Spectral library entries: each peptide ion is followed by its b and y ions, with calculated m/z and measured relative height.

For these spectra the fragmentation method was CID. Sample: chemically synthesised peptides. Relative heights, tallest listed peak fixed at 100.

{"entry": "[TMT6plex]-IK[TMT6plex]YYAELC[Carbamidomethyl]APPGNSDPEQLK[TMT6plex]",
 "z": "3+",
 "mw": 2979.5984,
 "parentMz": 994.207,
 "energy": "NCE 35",
 "MZ": [376.276,422.260,489.360,513.823,549.342,613.863,617.418,657.349,670.405,700.512,705.875,741.393,746.461,750.420,785.939,821.409,834.465,843.514,863.576,877.951,911.502,958.541,968.524,1012.040,1026.639,1045.573,1069.553,1097.676,1159.616,1182.601,1216.637,1226.719,1246.630,1303.172,1313.690,1339.803,1410.743,1481.780,1499.833,1570.870,1641.810],
 "RelativeIntensity": [5,1,4,3,3,15,5,5,23,1,100,12,1,53,98,1,12,66,1,1,4,7,6,2,2,10,47,3,4,3,6,6,3,5,19,7,40,5,10,48,2],
 "assignment": ["y1+","y5++","y2+","b4++","b5++","b6++","y3+","y10++","b7++","b2+","y11++","y12++","y4+","b8++","b9++","y13++","b10++","y5+","b3+","y14++","b12++","y6+","b13++","b14++","b4+","y7+","b15++","b5+","y8+","b17++","y9+","b6+","b18++","b19++","y10+","b7+","y11+","y12+","b8+","b9+","y13+"]}

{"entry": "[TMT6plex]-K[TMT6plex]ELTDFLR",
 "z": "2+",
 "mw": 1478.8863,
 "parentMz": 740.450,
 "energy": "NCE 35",
 "MZ": [288.203,435.271,465.805,523.318,550.298,587.428,596.853,651.346,653.395,716.471,764.430,829.555,893.473,930.602,1045.629,1192.698,1305.782],
 "RelativeIntensity": [1,92,1,30,3,10,17,2,20,14,13,3,8,2,100,6,15],
 "assignment": ["y2+","y3+","b4++","b5++","y4+","b1+","b6++","y5+","b7++","b2+","y6+","b3+","y7+","b4+","b5+","b6+","b7+"]}

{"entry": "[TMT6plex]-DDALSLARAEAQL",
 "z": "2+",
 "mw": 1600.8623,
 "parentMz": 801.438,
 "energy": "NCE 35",
 "MZ": [331.198,344.193,345.197,436.253,460.224,479.769,531.261,536.303,571.822,629.344,636.343,644.345,671.862,687.378,731.377,735.891,758.416,844.461,871.500,915.498,958.532,1071.600,1142.637,1257.680,1271.679,1342.716],
 "RelativeIntensity": [2,2,11,2,30,2,8,8,9,8,33,20,16,33,9,100,14,7,5,8,16,8,37,20,3,4],
 "assignment": ["y3+","y6++","b1+","y8++","b2+","y9++","b3+","b8++","b9++","y12++","b10++","b4+","b11++","y6+","b5+","b12++","y7+","b6+","y8+","b7+","y9+","b8+","b9+","y12+","b10+","b11+"]}

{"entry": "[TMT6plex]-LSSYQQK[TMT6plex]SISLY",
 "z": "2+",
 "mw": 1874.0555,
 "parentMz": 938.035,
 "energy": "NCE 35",
 "MZ": [343.254,430.286,517.318,647.382,680.382,690.898,747.440,790.956,808.440,847.498,1067.630,1195.688,1293.757,1358.752,1380.789,1445.784,1493.873,1532.816],
 "RelativeIntensity": [7,6,6,31,7,69,69,100,12,76,7,8,4,6,2,7,1,17],
 "assignment": ["b1+","b2+","b3+","b7++","b4+","b8++","b9++","b10++","b5+","b11++","y7+","y8+","b7+","y9+","b8+","y10+","b9+","y11+"]}

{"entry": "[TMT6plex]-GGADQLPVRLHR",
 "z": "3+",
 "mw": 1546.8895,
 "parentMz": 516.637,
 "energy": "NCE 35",
 "MZ": [175.119,287.192,312.178,344.213,389.246,415.250,425.262,445.788,509.817,530.277,562.325,567.331,602.849,618.867,631.360,658.336,680.431,687.396,771.420,777.484],
 "RelativeIntensity": [17,1,2,2,6,7,4,3,37,74,10,1,1,8,3,23,2,100,8,3],
 "assignment": ["y1+","b1+","y2+","b2+","y6++","b3+","y3+","y7++","y8++","b4+","b9++","y9++","y10++","b10++","y11++","b5+","y5+","b11++","b6+","y6+"]}

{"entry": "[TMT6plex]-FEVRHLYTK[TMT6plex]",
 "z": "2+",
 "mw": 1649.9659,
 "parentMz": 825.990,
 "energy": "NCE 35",
 "MZ": [376.276,377.239,445.768,477.323,506.281,523.819,573.353,587.832,605.350,637.875,638.356,640.387,753.471,761.451,890.530,898.510,1011.594,1046.631,1145.699,1174.657,1274.742,1275.705],
 "RelativeIntensity": [24,13,1,22,35,5,100,4,12,3,7,36,24,35,62,8,12,7,25,12,7,13],
 "assignment": ["y1+","b1+","y5++","y2+","b2+","y6++","y7++","b7++","b3+","y8++","b8++","y3+","y4+","b4+","y5+","b5+","b6+","y6+","y7+","b7+","y8+","b8+"]}

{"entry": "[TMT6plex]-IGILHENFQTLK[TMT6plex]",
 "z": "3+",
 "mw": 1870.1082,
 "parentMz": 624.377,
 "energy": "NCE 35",
 "MZ": [343.254,359.737,376.276,382.255,400.276,433.271,446.776,489.360,490.292,503.798,513.360,554.814,577.332,590.407,626.444,641.361,679.885,691.885,718.466,748.427,763.503,764.938,865.534,892.545,979.577,1006.588,1108.620,1153.657],
 "RelativeIntensity": [5,2,55,31,4,7,55,65,14,100,32,9,81,85,4,83,2,37,46,10,25,9,28,9,23,2,8,2],
 "assignment": ["b1+","y4++","y1+","b5++","b2+","y5++","b6++","y2+","y6++","b7++","b3+","y7++","b8++","y3+","b4+","b9++","y9++","b10++","y4+","b11++","b5+","y11++","y5+","b6+","y6+","b7+","y7+","b8+"]}

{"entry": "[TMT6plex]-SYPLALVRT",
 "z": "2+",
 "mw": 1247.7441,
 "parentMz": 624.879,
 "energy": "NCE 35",
 "MZ": [317.202,375.235,480.266,488.319,559.356,565.350,672.440,690.402,761.440,769.493,874.524,932.556,973.592],
 "RelativeIntensity": [18,3,32,3,5,100,3,18,50,61,42,24,21],
 "assignment": ["b1+","y3+","b2+","y4+","y5+","b8++","y6+","b4+","b5+","y7+","b6+","y8+","b7+"]}

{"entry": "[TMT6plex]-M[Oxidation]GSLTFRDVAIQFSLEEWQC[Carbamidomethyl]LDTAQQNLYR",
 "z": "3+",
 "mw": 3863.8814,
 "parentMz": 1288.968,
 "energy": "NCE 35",
 "MZ": [565.309,577.297,662.350,693.368,718.892,782.921,821.426,856.456,892.464,899.972,956.514,993.511,1021.035,1077.500,1085.556,1108.538,1153.587,1178.596,1215.063,1221.622,1242.625,1252.656,1271.605,1322.641,1323.693,1379.182,1381.653,1436.777,1487.220,1492.222,1509.711,1522.738,1564.835,1565.756,1586.768,1650.797,1695.791,1707.818,1744.849,1764.360,1824.833,1845.892,1953.876],
 "RelativeIntensity": [9,9,5,9,5,9,18,9,18,5,9,100,23,5,41,41,5,14,5,27,27,18,9,9,9,14,45,86,9,9,23,14,5,9,9,5,27,5,9,14,23,14,9],
 "assignment": ["y4+","b8++","b10++","y5+","b11++","b12++","y6+","b13++","y7+","b14++","b15++","y8+","b16++","y17++","b17++","y9+","b8+","b18++","y19++","y10+","b19++","b9+","y20++","b20++","b10+","b21++","y11+","b11+","b23++","y24++","y12+","b24++","b12+","y25++","b25++","b26++","y13+","b27++","y29++","b28++","y14+","b29++","y15+"]}

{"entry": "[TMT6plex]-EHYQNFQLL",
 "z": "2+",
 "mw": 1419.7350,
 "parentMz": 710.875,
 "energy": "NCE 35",
 "MZ": [373.245,394.200,451.222,496.272,524.756,588.785,645.327,659.335,787.394,901.437,1048.505,1176.564],
 "RelativeIntensity": [1,1,3,3,8,100,49,4,6,5,8,2],
 "assignment": ["y3+","b4++","b5++","b2+","b6++","b7++","b8++","b3+","b4+","b5+","b6+","b7+"]}

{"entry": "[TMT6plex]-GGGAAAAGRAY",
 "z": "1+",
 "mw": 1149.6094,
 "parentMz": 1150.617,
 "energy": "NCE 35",
 "MZ": [344.213,401.235,409.219,466.241,472.272,537.278,543.309,608.315,614.346,679.352,685.383,742.405,750.389,807.411,864.432,898.506,969.543],
 "RelativeIntensity": [4,11,2,4,41,4,79,9,97,7,77,30,5,9,9,100,38],
 "assignment": ["b2+","b3+","y3+","y4+","b4+","y5+","b5+","y6+","b6+","y7+","b7+","b8+","y8+","y9+","y10+","b9+","b10+"]}

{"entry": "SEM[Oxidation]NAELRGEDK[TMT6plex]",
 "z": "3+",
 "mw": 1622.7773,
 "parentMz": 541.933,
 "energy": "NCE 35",
 "MZ": [217.082,364.117,376.276,417.238,474.216,478.160,491.303,502.727,549.197,567.248,573.819,620.345,624.762,630.841,677.367,678.240,704.359,791.324],
 "RelativeIntensity": [7,3,9,24,41,3,17,4,5,12,27,2,3,59,8,5,100,2],
 "assignment": ["b2+","b3+","y1+","y5++","b8++","b4+","y2+","b9++","b5+","b10++","y8++","y3+","b11++","y9++","y4+","b6+","y10++","b7+"]}

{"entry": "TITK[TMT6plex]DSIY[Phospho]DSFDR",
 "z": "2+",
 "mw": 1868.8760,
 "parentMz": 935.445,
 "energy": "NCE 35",
 "MZ": [290.146,316.187,437.214,438.255,498.197,524.246,616.312,639.273,673.445,717.342,777.856,788.472,790.876,828.379,848.389,875.504,882.303,988.588,995.387,1082.419,1197.446,1231.617,1346.644,1433.676,1580.745,1655.752,1695.772],
 "RelativeIntensity": [1,1,3,3,1,73,3,6,28,3,9,100,14,43,12,8,31,15,5,77,15,3,43,3,2,1,20],
 "assignment": ["y2+","b3+","y3+","b6++","y7++","y4+","b8++","y5+","b4+","b10++","y10++","b5+","b11++","y11++","b12++","b6+","y6+","b7+","y7+","y8+","y9+","b8+","b9+","b10+","b11+","y11+","b12+"]}

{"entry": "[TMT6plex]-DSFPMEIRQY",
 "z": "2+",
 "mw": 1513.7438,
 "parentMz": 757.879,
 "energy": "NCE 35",
 "MZ": [345.197,432.229,466.241,579.298,585.784,603.313,667.342,676.350,708.367,807.391,839.408,936.461,1049.517,1083.529,1170.561],
 "RelativeIntensity": [16,13,4,97,1,35,31,40,4,11,2,100,12,9,25],
 "assignment": ["b1+","b2+","y3+","b3+","y9++","b8++","b9++","b4+","y5+","b5+","y6+","y7+","b7+","y8+","y9+"]}